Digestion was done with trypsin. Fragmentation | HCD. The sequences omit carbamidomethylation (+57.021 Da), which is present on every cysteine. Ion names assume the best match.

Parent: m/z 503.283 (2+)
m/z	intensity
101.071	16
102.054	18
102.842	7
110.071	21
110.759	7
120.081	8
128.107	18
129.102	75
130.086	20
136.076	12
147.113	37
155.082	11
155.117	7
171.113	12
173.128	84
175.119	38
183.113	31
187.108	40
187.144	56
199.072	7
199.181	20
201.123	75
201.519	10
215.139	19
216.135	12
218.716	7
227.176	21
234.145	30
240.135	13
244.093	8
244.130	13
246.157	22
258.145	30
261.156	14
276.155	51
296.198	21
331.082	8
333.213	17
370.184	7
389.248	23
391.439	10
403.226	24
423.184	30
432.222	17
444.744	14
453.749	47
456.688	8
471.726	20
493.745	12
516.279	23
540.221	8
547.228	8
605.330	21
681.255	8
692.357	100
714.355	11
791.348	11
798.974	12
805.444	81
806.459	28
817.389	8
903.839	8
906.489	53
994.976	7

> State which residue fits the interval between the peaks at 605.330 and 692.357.
A gap of 87.027 fits serine (S), residue mass 87.032.

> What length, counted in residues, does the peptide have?
9 residues.

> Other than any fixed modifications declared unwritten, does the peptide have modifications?
No, none.

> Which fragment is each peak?
147.11 = y1 | 261.16 = y2 | 389.25 = y3 | 605.33 = y5 | 692.36 = y6 | 805.44 = y7 | 403.23 = y7^2 | 906.49 = y8 | 453.75 = y8^2 | 201.12 = b2 | 129.10 = y1-H2O | 130.09 = y1-NH3 | 244.13 = y2-NH3 | 444.74 = y8-H2O^2 | 183.11 = b2-H2O | 296.20 = b3-H2O | 173.13 = a2 | 187.14 = int TL-CO | 215.14 = int TL

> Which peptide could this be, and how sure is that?
VTLSTDKNK (prob. 99%)

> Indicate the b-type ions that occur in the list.
b2.

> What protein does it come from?
Isoleucine--tRNA ligase, cytoplasmic (IARS1, P41252), residues 879 to 887.

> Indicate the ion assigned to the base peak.
For m/z 692.357, the assignment is y6: the last 6 residues (STDKNK), charge 1+.